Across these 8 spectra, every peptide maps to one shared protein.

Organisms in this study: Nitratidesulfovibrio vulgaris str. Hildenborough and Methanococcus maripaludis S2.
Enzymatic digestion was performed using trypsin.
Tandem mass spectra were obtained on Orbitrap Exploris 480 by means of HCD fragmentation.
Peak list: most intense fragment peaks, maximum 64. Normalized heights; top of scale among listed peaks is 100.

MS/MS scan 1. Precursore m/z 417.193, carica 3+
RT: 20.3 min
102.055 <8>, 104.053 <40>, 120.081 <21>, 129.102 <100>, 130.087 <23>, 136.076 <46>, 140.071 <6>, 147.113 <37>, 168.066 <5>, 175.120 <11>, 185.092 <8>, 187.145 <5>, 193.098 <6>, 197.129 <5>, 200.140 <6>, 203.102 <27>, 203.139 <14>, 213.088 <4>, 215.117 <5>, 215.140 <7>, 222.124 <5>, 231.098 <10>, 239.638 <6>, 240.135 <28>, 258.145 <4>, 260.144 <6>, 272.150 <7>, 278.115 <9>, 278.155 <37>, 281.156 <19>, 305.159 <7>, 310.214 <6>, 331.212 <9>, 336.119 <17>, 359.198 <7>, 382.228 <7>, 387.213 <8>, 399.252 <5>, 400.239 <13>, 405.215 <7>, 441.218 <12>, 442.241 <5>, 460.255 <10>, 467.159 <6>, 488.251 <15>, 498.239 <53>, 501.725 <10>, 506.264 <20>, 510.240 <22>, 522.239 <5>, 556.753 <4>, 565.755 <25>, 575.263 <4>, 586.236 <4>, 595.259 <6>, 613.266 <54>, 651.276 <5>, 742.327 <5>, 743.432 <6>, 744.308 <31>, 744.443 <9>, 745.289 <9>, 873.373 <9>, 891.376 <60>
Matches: {"TEKFMDGYMK": "99%"}
Fragment ions: {"102.055": "imm(E)", "104.053": "imm(M)", "120.081": "imm(F)", "129.102": "y1-H2O", "130.087": "y1-NH3", "136.076": "imm(Y)", "147.113": "y1", "203.102": "a2", "213.088": "b2-H2O", "231.098": "b2", "240.135": "EK-H2O internal", "258.145": "EK internal", "260.144": "y2-H2O", "278.155": "y2", "336.119": "DGY internal", "359.198": "b3", "405.215": "EKF internal", "441.218": "y3", "467.159": "MDGY internal", "488.251": "b4-H2O", "498.239": "y4", "501.725": "y8-NH3^2", "506.264": "b4", "510.240": "y8^2", "522.239": "KFMD internal", "565.755": "y9-H2O^2", "595.259": "y5-H2O", "613.266": "y5", "744.308": "y6", "873.373": "y7-H2O", "891.376": "y7"}

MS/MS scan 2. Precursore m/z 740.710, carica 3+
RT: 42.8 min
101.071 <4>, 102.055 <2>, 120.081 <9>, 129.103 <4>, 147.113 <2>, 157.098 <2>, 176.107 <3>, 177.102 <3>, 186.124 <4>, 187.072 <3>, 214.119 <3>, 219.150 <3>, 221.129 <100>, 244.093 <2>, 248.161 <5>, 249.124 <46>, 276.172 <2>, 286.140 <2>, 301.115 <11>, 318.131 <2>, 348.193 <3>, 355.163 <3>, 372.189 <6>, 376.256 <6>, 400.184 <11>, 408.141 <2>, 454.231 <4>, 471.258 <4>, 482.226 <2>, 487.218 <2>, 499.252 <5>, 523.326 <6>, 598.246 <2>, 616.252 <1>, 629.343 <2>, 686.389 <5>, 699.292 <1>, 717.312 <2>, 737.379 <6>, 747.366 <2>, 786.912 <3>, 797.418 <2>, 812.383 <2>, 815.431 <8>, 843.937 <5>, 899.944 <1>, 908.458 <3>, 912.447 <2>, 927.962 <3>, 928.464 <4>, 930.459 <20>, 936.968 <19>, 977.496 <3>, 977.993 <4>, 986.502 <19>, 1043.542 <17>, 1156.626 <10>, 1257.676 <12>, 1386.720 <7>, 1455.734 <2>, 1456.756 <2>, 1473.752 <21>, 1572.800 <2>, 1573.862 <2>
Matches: {"TFVGENVSETLIDEYFKTK": "99%"}
Fragment ions: {"102.055": "imm(E)", "120.081": "imm(F)", "129.103": "y1-H2O", "147.113": "y1", "157.098": "VG internal", "186.124": "NV-CO internal", "187.072": "GE internal", "214.119": "NV internal", "221.129": "a2", "244.093": "EN internal", "248.161": "y2", "249.124": "b2", "276.172": "FK internal", "286.140": "VGE internal", "301.115": "GEN internal", "318.131": "SET internal", "348.193": "b3", "376.256": "y3", "400.184": "VGEN internal", "408.141": "DEY internal", "523.326": "y4", "629.343": "y10^2", "686.389": "y5", "737.379": "y12^2", "747.366": "b7", "786.912": "y13^2", "797.418": "y6-H2O", "815.431": "y6", "843.937": "y14^2", "899.944": "y15-NH3^2", "908.458": "y15^2", "912.447": "y7-H2O", "927.962": "y16-H2O^2", "928.464": "y16-H2O^2 isotope", "930.459": "y7", "936.968": "y16^2", "977.496": "y17-H2O^2", "977.993": "y17-H2O^2 isotope", "986.502": "y17^2", "1043.542": "y8", "1156.626": "y9", "1257.676": "y10", "1386.720": "y11", "1455.734": "y12-H2O", "1473.752": "y12"}

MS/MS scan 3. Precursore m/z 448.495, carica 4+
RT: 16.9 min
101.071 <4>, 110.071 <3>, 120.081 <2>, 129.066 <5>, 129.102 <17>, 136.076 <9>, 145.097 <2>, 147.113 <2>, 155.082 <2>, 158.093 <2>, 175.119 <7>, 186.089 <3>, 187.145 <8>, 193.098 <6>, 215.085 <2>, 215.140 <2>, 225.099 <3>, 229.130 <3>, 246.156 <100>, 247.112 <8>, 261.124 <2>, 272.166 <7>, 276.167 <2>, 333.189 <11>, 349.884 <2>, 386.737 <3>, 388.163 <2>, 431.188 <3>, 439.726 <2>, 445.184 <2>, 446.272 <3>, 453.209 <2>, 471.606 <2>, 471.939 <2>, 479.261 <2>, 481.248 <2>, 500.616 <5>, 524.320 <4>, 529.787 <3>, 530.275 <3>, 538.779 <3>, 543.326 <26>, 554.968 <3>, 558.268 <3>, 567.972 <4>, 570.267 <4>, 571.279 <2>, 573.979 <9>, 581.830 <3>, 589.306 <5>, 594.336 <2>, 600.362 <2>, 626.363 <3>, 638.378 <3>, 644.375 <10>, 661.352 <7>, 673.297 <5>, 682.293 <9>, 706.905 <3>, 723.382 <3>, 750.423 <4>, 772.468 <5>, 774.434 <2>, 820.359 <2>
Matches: {"AGYSHIDFKKTPIGTR": "99%"}
Fragment ions: {"101.071": "a2", "110.071": "imm(H)", "120.081": "imm(F)", "129.066": "b2", "136.076": "imm(Y)", "158.093": "y1-NH3", "175.119": "y1", "272.166": "y5^2", "276.167": "y2", "333.189": "y3", "349.884": "y9^3", "386.737": "y7^2", "388.163": "YSH internal", "445.184": "GYSH internal", "446.272": "y4", "453.209": "SHID internal", "471.606": "y12^3", "471.939": "y12^3 isotope", "500.616": "y13^3", "524.320": "y9^2", "543.326": "y5", "554.968": "y14^3", "573.979": "y15^3", "581.830": "y10^2", "626.363": "y6-H2O", "638.378": "y11^2", "644.375": "y6", "706.905": "y12^2", "750.423": "y13^2", "772.468": "y7"}

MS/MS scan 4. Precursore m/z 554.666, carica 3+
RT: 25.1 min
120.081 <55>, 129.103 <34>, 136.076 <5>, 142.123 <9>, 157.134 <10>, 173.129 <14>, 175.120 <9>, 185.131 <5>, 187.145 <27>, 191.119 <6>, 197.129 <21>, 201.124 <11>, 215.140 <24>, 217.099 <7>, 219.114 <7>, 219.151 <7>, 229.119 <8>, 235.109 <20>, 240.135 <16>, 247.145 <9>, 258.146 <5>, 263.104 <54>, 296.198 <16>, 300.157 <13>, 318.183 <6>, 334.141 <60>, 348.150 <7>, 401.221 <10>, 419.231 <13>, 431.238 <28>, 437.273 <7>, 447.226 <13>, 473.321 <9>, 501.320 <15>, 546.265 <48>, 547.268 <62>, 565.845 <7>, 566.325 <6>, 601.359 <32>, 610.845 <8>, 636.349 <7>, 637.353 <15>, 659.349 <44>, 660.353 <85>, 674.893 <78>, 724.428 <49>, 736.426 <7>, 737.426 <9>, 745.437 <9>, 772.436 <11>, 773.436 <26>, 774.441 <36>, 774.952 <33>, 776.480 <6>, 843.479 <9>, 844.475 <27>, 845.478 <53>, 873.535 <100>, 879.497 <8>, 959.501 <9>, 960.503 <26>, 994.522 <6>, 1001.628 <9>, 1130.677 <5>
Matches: {"ITVFAEKPGFVIGRK": "99%"}
Fragment ions: {"120.081": "imm(F)", "129.103": "y1-H2O", "187.145": "a2", "197.129": "b2-H2O", "215.140": "b2", "296.198": "b3-H2O", "318.183": "VFA internal", "401.221": "PGFV internal", "419.231": "TVFA internal", "437.273": "y8^2", "473.321": "y4", "501.320": "y9^2", "565.845": "y10^2", "601.359": "y11^2", "674.893": "y12^2", "724.428": "y13^2", "774.952": "y14^2", "776.480": "y7", "873.535": "y8", "1001.628": "y9", "1130.677": "y10"}
Likely co-fragmented peptide: FDALIDAANR [z=2] - y1 175.120, b2 263.104, b3 334.141, y4 431.238, b4 447.226, y5 546.265, y6 659.349, y7 772.436

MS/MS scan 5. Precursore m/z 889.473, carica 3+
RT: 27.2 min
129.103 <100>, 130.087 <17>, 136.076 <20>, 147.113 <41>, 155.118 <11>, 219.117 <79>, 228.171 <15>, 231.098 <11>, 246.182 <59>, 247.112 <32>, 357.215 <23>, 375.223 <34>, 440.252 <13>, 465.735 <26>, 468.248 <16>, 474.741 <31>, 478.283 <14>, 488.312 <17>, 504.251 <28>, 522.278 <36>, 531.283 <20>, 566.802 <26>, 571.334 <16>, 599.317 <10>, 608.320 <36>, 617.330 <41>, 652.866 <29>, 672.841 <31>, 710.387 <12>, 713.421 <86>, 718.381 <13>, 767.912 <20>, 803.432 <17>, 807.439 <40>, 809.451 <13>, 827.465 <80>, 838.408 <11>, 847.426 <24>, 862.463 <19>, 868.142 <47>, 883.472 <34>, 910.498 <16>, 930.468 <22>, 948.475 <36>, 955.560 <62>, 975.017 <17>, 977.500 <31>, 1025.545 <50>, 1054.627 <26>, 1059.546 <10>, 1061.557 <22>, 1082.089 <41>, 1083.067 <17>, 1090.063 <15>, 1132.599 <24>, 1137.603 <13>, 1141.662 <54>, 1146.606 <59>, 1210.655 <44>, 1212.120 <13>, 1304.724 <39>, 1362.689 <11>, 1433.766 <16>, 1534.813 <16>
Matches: {"M[Oxidation]VKELTETLATEYSVKNPQIEVK": "99%"}
Fragment ions: {"129.103": "y1-H2O", "130.087": "y1-NH3", "136.076": "imm(Y)", "147.113": "y1", "219.117": "a2", "228.171": "y2-H2O", "231.098": "TE internal", "246.182": "y2", "247.112": "b2", "357.215": "y6^2", "375.223": "y3", "440.252": "b4-CH4SO", "465.735": "b8-H2O^2", "468.248": "PQIE internal", "474.741": "b8^2", "478.283": "y8^2", "488.312": "y4", "504.251": "b4", "522.278": "b9-H2O^2", "531.283": "b9^2", "566.802": "b10^2", "571.334": "y10^2", "608.320": "b11-H2O^2", "617.330": "b5", "652.866": "y11^2", "672.841": "b12-H2O^2", "713.421": "y6", "718.381": "b6", "767.912": "y13^2", "803.432": "y14^2", "807.439": "y21^3", "809.451": "y7-H2O", "827.465": "y7", "847.426": "b7", "868.142": "precursor-CH4SO^3", "883.472": "precursor-H2O^3", "910.498": "y16^2", "930.468": "b8-H2O", "948.475": "b8", "955.560": "y8", "975.017": "y17^2", "977.500": "b17^2", "1025.545": "y18^2", "1054.627": "y9", "1061.557": "b9", "1082.089": "y19^2", "1090.063": "b19^2", "1132.599": "b10", "1141.662": "y10", "1146.606": "b20^2", "1210.655": "y21^2", "1304.724": "y11", "1362.689": "b12", "1433.766": "y12", "1534.813": "y13"}

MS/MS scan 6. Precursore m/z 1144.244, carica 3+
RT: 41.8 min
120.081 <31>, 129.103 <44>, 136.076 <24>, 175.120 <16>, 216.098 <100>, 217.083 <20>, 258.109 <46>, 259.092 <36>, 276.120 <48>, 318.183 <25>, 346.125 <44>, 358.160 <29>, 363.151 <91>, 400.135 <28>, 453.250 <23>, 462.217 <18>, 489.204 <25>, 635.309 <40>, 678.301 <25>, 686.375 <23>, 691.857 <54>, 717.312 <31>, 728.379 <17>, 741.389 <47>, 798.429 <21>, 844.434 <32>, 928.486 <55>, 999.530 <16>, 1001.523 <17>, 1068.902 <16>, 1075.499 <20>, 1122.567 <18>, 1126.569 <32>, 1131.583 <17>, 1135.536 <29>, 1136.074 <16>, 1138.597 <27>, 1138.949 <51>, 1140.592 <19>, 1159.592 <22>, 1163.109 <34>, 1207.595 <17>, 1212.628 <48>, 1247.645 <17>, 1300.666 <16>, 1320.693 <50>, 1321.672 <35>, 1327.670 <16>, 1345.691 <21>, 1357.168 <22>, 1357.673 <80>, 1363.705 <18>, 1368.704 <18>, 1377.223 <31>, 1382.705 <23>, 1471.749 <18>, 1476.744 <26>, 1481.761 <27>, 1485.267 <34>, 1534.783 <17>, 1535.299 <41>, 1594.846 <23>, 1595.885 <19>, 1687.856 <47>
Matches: {"IM[Oxidation]RPDVSLPDEIVISSGEIKEVSEISEVSQE": "99%"}
Fragment ions: {"216.098": "SQ internal", "217.083": "SE internal", "258.109": "y2-H2O", "259.092": "y2-NH3", "276.120": "y2", "346.125": "y3-NH3", "358.160": "DEI internal", "363.151": "y3", "462.217": "y4", "635.309": "b11^2", "678.301": "y6", "691.857": "b12^2", "728.379": "b6", "741.389": "b13^2", "928.486": "b8", "1122.567": "b10-H2O", "1140.592": "b10", "1163.109": "b21^2", "1212.628": "b22^2", "1247.645": "b23-NH3^2", "1320.693": "b24^2", "1368.704": "b25-NH3^2", "1377.223": "b25^2", "1382.705": "b12", "1476.744": "y13", "1481.761": "b13", "1485.267": "b27^2", "1534.783": "b28^2", "1594.846": "b14"}

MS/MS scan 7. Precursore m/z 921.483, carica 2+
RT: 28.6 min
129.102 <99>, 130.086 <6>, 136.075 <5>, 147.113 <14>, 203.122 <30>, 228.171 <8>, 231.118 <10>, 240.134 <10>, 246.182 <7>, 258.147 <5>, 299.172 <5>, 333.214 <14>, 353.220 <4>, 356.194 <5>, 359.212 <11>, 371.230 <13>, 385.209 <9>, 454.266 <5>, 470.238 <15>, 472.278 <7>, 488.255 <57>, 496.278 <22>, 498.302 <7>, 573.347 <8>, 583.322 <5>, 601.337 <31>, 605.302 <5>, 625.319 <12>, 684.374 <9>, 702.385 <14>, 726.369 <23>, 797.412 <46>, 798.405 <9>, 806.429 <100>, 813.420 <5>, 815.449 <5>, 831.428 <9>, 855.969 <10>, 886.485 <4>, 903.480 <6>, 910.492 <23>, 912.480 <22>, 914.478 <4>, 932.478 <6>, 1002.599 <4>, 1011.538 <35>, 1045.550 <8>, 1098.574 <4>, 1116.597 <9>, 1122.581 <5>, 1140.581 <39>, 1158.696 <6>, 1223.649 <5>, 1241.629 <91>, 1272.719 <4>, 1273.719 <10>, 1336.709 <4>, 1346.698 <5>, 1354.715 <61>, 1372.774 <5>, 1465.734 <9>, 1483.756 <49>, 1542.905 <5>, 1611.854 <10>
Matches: {"MVKELTETLATEYSVK": "99%"}
Fragment ions: {"129.102": "y1-H2O", "130.086": "y1-NH3", "136.075": "imm(Y)", "147.113": "y1", "203.122": "a2", "228.171": "y2-H2O", "231.118": "b2", "240.134": "KE-H2O internal", "246.182": "y2", "258.147": "KE internal", "333.214": "y3", "353.220": "KEL-H2O internal", "359.212": "b3", "371.230": "KEL internal", "472.278": "KELT internal", "488.255": "b4", "496.278": "y4", "573.347": "a5", "601.337": "b5", "625.319": "y5", "684.374": "b6-H2O", "702.385": "b6", "726.369": "y6", "797.412": "y7", "806.429": "y14^2", "813.420": "b7-H2O", "831.428": "b7", "855.969": "y15^2", "910.492": "y8", "912.480": "precursor-H2O^2", "932.478": "b8", "1011.538": "y9", "1116.597": "b10", "1140.581": "y10", "1241.629": "y11", "1336.709": "y12-H2O", "1346.698": "b12", "1354.715": "y12", "1465.734": "y13-H2O", "1483.756": "y13", "1611.854": "y14"}

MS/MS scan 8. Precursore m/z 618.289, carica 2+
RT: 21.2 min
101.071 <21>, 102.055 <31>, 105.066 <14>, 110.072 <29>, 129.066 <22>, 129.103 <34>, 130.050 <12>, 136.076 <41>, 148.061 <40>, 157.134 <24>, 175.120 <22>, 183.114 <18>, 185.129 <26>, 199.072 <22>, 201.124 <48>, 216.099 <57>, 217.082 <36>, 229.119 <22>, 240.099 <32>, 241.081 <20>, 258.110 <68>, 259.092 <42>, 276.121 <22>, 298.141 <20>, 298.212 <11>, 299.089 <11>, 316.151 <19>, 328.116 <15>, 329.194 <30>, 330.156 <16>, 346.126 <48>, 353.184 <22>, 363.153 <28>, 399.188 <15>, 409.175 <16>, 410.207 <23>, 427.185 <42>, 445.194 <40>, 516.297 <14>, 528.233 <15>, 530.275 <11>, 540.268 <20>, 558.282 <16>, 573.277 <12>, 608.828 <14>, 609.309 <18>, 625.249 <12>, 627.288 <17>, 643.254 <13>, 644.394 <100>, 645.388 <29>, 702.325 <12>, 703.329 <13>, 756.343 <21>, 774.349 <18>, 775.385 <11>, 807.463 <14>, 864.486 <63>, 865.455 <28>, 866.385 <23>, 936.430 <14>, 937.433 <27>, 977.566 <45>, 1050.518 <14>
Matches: {"EVSEISEVSQE": "99%"}
Fragment ions: {"101.071": "imm(Q)", "102.055": "a1", "130.050": "y1-H2O", "148.061": "y1", "201.124": "a2", "229.119": "b2", "258.110": "y2-H2O", "259.092": "y2-NH3", "276.121": "y2", "298.141": "b3-H2O", "316.151": "b3", "346.126": "y3-NH3", "363.153": "y3", "427.185": "b4-H2O", "445.194": "b4", "540.268": "b5-H2O", "558.282": "b5", "756.343": "b7-H2O", "774.349": "b7"}

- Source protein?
  Small ribosomal subunit protein uS3 (rps3, Q6LXE7, Methanococcus maripaludis).

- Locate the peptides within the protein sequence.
  TFVGENVSETLIDEYFKTK (5-23), AGYSHIDFKKTPIGTR (27-42), ITVFAEKPGFVIGRK (43-57), MVKELTETLATEYSVK (60-75), MVKELTETLATEYSVKNPQIEVK (60-82), TEKFMDGYMK (142-151), IMRPDVSLPDEIVISSGEIKEVSEISEVSQE (181-211), EVSEISEVSQE (201-211).

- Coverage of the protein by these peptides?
  114 of 211 residues; coverage 54%.